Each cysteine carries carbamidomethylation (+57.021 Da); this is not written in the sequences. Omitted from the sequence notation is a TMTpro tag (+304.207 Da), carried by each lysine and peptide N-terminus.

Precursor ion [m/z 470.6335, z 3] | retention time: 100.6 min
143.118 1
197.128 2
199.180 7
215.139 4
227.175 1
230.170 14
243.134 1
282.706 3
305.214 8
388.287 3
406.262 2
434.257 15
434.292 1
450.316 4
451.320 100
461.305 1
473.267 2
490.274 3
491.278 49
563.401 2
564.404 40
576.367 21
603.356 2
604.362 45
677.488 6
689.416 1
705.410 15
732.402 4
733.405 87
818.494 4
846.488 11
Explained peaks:
ion	m/z
internal LL-28	199.180
internal LE-28	215.139
internal LL	227.175
internal LE	243.134
y2^2+	282.706
whole tag	305.214
a1	406.262
b1	434.257
y1-17	434.292
y1	451.320
b2-18	473.267
b2	491.278
y2	564.404
a3	576.367
b3	604.362
y3	677.488
a4	705.410
b4	733.405
a5	818.494
b5	846.488
Proposed peptides:
#1 EGLELLK (0.90)
#2 EGIEILK (0.05)
Modifications: only the fixed ones | Share of listed intensity explained: 92% | Cleavages seen: 6 of 6 | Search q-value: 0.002

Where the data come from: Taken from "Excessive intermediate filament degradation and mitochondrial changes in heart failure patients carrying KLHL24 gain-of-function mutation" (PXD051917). Origin (species): Homo sapiens. Cleavage enzyme: trypsin. MS/MS on Orbitrap Exploris 480, fragmentation by HCD.